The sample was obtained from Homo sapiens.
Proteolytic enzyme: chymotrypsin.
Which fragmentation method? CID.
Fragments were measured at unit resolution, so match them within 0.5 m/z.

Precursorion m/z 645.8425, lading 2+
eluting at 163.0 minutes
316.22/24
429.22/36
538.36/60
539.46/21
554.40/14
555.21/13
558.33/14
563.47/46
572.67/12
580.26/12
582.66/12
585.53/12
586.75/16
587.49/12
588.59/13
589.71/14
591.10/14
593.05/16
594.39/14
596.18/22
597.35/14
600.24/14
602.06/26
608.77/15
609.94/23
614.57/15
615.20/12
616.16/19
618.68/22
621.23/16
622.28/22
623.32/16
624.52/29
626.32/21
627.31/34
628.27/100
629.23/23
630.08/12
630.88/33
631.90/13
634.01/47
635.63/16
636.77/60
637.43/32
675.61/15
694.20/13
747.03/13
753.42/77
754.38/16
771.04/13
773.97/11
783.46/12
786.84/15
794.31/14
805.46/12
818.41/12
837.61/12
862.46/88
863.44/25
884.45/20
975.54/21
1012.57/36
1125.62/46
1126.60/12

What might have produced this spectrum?
SVELGPGIMGAIF
Match confidence: 99%

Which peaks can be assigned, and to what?
538.36 (y5+) | 805.46 (y8+) | 862.46 (y9+) | 975.54 (y10+) | 316.22 (b3+) | 429.22 (b4+) | 753.42 (b8+) | 884.45 (b9+) | 1012.57 (b11+) | 1125.62 (b12+) | 622.28 (b7-H2O+) | 636.77 (parent-H2O++) | 539.46 (y5+ isotope) | 754.38 (b8+ isotope) | 863.44 (y9+ isotope) | 1126.60 (b12+ isotope)

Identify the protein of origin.
V-type proton ATPase catalytic subunit A (ATP6V1A, P38606), residues 87 to 99.

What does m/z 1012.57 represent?
At m/z 1012.57 the ion is b11+, which denotes the first 11 residues (SVELGPGIMGA), charge 1+.